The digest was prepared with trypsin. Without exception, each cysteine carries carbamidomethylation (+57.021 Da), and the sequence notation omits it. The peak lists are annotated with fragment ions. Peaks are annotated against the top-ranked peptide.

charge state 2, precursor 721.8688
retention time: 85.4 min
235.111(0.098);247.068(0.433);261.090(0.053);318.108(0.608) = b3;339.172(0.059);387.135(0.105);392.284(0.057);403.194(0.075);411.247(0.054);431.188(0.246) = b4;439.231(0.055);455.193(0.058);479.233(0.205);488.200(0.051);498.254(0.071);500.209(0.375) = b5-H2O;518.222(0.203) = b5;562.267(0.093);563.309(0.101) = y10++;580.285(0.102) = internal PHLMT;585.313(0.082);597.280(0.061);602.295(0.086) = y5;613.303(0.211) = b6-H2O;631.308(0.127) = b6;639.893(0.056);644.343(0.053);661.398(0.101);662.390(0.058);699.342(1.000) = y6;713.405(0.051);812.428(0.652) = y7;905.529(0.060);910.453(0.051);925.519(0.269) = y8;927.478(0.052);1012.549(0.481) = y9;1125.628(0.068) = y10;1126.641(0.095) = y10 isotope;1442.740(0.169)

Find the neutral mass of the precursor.
1441.723 Da, which is the difference m/z − 1.00728 multiplied by 2.

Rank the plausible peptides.
1. DMALSILPHLMTT, near certain, 99%